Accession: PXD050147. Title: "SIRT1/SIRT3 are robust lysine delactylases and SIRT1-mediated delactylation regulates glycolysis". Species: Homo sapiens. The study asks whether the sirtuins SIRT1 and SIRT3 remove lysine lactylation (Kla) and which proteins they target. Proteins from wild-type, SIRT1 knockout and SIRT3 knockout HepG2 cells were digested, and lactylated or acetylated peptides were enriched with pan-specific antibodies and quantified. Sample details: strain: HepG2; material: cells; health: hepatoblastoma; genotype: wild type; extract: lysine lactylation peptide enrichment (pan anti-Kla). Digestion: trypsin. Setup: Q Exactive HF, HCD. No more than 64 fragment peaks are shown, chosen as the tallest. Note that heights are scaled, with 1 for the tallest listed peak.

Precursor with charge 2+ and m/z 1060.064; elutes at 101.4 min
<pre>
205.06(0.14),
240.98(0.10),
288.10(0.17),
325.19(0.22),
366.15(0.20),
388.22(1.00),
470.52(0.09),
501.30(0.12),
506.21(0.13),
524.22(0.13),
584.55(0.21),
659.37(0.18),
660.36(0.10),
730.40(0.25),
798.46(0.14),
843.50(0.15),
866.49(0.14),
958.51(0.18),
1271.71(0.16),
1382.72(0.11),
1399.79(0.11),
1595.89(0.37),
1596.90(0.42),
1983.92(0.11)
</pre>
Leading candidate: AFM(+15.99)GTPVQK(+72.02)LDLAGTLPGSK [0.90]
Mods: oxidation on M3 and lactylation on K9
Formula: C94H155N23O30S
Monoisotopic mass: 2118.1031 Da
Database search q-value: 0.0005
Source protein: Proliferation marker protein Ki-67 (MKI67, P46013)
Stretches of unproven order: A1-M3, G4-T5, P6-V7, K9-L10, G14-T15, P17-K20
Marked peaks:
ion	m/z
y4	388.22
y5	501.30
y7	659.37
y8	730.40
y9	843.50
y10	958.51
y12	1271.71
y13	1399.79
y15	1595.89
y15++	798.46
b3	366.15
b5	524.22
b5-H2O	506.21
internal M(+15.99)G	205.06
internal PVQ	325.19
y15 M+1	1596.90